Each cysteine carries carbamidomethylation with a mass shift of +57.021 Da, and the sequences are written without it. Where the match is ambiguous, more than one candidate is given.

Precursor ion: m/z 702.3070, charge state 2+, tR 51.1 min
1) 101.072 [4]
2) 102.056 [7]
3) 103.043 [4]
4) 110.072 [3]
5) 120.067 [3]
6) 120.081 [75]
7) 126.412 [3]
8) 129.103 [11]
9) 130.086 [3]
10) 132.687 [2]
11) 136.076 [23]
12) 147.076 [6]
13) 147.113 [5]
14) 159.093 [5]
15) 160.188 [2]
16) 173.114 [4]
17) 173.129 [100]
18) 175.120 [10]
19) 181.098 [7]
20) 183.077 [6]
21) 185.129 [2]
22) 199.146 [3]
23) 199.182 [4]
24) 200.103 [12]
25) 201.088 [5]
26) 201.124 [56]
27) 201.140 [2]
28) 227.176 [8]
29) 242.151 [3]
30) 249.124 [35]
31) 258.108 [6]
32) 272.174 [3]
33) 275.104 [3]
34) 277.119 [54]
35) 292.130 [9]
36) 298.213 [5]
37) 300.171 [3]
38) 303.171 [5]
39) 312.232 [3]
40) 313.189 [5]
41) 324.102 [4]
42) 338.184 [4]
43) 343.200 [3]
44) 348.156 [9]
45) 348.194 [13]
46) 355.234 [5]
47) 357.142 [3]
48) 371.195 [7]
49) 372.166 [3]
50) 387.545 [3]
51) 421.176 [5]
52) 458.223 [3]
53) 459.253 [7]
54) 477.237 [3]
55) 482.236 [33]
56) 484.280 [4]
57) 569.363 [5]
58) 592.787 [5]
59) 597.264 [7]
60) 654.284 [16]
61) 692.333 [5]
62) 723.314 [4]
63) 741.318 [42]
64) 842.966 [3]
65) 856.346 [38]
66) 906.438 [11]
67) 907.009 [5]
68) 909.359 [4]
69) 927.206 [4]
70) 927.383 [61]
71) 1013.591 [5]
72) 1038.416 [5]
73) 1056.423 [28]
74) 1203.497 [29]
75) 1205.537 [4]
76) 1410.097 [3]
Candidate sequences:
1. SIFEADSGDGSYR	high
Modifications: none
Molecular formula: C59H86N16O24
Theoretical neutral mass: 1402.6001 Da
Backbone bonds with an ion: 10 of 12
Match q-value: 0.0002
Residues the ladder does not order: S1-I2, G10-S11
Marked peaks: 175.12 [y1], 338.18 [y2], 482.24 [y4], 597.26 [y5], 654.28 [y6], 741.32 [y7], 856.35 [y8], 927.38 [y9], 1056.42 [y10], 1203.50 [y11], 201.12 [b2], 348.19 [b3], 477.24 [b4], 723.31 [y7-18], 1038.42 [y10-18], 173.13 [a2], 183.08 [int EA-18], 201.09 [int EA], 249.12 [int FE-28], 277.12 [int FE], 348.16 [int FEA], 102.06 [imm E], 120.08 [imm F], 136.08 [imm Y]

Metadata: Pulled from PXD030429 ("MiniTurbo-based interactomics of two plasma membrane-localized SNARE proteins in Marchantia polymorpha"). The sample comes from Marchantia polymorpha. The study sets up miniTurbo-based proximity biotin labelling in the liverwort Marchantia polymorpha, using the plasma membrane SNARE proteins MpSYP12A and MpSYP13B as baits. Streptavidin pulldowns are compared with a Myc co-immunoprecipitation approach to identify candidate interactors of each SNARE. Cleavage enzyme: trypsin. The mass spectrometer used was Q Exactive, with HCD as the fragmentation method.